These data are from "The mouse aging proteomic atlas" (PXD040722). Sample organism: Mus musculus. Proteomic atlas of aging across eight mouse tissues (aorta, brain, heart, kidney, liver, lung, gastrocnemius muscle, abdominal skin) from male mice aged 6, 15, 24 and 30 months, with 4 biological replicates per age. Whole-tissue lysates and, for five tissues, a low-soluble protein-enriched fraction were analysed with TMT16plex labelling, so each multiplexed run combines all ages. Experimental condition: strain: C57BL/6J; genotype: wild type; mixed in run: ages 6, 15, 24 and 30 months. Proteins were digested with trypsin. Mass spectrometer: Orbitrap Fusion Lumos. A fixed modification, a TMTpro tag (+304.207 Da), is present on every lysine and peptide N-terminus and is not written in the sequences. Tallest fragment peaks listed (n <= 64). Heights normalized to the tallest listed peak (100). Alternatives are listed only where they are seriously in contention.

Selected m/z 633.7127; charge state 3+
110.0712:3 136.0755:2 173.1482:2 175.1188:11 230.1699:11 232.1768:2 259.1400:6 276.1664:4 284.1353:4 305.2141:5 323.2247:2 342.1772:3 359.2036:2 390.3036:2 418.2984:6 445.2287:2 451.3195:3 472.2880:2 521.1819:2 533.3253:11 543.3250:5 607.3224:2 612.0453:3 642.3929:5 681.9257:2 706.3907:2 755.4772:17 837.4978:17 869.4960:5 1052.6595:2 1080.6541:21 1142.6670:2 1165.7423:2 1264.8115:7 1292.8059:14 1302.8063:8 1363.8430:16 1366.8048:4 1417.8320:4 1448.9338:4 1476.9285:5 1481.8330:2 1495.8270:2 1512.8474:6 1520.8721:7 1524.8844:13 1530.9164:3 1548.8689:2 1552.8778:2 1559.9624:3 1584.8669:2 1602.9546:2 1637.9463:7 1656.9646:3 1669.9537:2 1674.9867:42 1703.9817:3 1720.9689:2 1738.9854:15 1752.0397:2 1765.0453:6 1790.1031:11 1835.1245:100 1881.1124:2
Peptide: LDKDIVALM(ox)TR
ID confidence: 0.99
Modified residues: oxidation on M9; Elemental formula: C71[13C]14H149N17[15N]4O24S; Theoretical neutral mass: 1898.1156 Da; Precursor mass error: +0.3 ppm; Backbone bonds with an ion: 9 of 10; Source protein: DNA topoisomerase 2-beta (Top2b, Q64511); Organism: Mus musculus
Fragment matches:
1080.6541: b4
755.4772: y7-CH4SO
1363.8430: b7
1292.8059: b6
533.3253: b2
175.1188: y1
1302.8063: y9-CH4SO
1264.8115: a6
259.1400: y2-NH3
418.2984: b1
1476.9285: b8
305.2141: tag ion
543.3250: y5-CH4SO
642.3929: y6-CH4SO
276.1664: y2
1417.8320: y10-CH4SO
1366.8048: y9
1448.9338: a8
1559.9624: b9-CH4SO
390.3036: a1
1481.8330: y10
607.3224: y5
359.2036: y3-CH4SO
706.3907: y6
1052.6595: a4
472.2880: y4-CH4SO